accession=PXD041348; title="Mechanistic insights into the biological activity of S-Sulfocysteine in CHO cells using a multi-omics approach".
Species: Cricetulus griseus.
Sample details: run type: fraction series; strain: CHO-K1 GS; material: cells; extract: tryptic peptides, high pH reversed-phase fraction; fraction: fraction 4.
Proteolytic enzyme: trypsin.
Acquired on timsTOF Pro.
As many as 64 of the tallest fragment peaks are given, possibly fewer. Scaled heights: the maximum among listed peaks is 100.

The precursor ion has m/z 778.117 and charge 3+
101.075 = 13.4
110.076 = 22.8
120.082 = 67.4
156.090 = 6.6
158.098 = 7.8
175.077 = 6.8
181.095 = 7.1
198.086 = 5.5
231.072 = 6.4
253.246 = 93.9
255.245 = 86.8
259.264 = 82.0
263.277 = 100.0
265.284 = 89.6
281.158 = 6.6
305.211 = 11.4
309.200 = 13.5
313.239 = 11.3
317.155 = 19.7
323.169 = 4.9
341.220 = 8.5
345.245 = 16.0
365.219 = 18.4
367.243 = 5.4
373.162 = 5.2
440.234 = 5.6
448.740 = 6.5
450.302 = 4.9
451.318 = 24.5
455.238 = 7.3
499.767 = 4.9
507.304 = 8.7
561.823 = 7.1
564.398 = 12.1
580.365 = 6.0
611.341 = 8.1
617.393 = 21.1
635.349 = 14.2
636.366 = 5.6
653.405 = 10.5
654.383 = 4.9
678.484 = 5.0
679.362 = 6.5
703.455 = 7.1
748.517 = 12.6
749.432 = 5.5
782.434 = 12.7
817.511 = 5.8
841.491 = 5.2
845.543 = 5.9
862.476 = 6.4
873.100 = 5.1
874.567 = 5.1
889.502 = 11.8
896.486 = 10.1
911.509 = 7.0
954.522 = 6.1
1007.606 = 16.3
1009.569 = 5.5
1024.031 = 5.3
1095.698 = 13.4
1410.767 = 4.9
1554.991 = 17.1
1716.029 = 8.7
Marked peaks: 451.318 -> y1, 564.398 -> y2, 748.517 -> y4, 507.304 -> b2, 654.383 -> b3, 782.434 -> b4, 896.486 -> b5, 1009.569 -> b6, 1007.606 -> y6-17, 636.366 -> b3-18, 120.082 -> imm F, 305.211 -> whole tag
Suggested sequence: [TMTpro]-TTFQNLIEGFEALLK[TMTpro]
Conf.: 99%
Close rivals: none
Mods: a TMTpro tag on the N-terminus and a TMTpro tag on K15
Calculated mass: 2331.3335 Da
Bonds covered: 8 of 14
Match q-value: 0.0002
Protein match: Tyrosine-protein kinase (Jak1, A0A8C2LLJ5)
Protein positions: 1138-1152
Taxon: Cricetulus griseus
Observed mass: 2331.329 Da
Order not shown by the fragments: T1-T2, I7-E11, A12-L13